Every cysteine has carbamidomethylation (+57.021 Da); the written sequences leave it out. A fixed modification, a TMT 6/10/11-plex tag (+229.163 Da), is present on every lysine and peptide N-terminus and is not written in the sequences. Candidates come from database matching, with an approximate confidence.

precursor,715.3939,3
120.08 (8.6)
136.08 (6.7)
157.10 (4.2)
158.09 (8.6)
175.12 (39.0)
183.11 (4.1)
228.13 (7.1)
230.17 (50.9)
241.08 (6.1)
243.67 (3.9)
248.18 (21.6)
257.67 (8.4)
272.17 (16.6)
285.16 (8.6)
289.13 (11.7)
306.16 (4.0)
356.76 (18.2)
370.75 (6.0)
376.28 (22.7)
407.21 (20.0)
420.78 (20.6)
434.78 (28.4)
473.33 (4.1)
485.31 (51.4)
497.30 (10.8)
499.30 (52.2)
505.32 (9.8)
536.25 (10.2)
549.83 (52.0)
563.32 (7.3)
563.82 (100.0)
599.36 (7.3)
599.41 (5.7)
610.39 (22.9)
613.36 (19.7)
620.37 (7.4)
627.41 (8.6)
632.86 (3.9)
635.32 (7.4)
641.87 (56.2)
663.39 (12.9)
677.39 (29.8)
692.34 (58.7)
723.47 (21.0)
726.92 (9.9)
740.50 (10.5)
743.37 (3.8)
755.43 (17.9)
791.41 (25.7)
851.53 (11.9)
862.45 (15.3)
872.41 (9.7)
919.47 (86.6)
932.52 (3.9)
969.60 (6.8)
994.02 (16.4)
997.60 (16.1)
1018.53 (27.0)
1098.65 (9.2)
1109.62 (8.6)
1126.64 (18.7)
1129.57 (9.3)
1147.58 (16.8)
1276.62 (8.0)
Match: RQLLQEEVGAVGVETMR
Match confidence: 99%
Calculated mass: 2143.1622 Da; Precursor mass error: -1.1 ppm; Share of listed intensity explained: 74%; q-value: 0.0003; From protein: Probable D-lactate dehydrogenase, mitochondrial (LDHD, Q86WU2); Protein positions: 473-489; Species: Homo sapiens; Order not fixed by the main ion series: R1-Q2
Peak annotations: 563.82 -> b7 2+; 919.47 -> y9; 692.34 -> y6; 641.87 -> b9 2+; 499.30 -> b6 2+; 230.17 -> tag ion; 175.12 -> y1; 677.39 -> b10 2+; 434.78 -> b5 2+; 1018.53 -> y10; 791.41 -> y7; 610.39 -> b3-NH3; 723.47 -> b4-NH3; 407.21 -> y3; 613.36 -> b8 2+; 1126.64 -> b7; 755.43 -> b12 2+; 1147.58 -> y11; 997.60 -> b6; 862.45 -> y8; 851.53 -> b5-NH3; 289.13 -> y2-NH3; 497.30 -> b2-NH3; 740.50 -> b4; 536.25 -> y4; 726.92 -> b11 2+; 1129.57 -> y11-H2O; 1098.65 -> a7; 627.41 -> b3; 158.09 -> y1-NH3; 285.16 -> internal GAVG; 1109.62 -> b7-NH3; 257.67 -> b2 2+; 1276.62 -> y12; 635.32 -> y5; 228.13 -> internal VGA; 969.60 -> a6; 370.75 -> b4 2+; 599.41 -> a3; 157.10 -> internal VG; 306.16 -> y2; 632.86 -> b9-H2O 2+

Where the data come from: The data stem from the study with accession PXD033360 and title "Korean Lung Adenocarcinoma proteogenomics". Sample origin: Homo sapiens. Conditions of this sample: material: lung tissue; clinical group: never-smoker lung adenocarcinoma without EGFR or ALK alteration; extract: tryptic peptides, high-pH reversed-phase fraction, global proteome; fraction: 8. Protease used: trypsin. Which instrument and fragmentation? Q Exactive and HCD.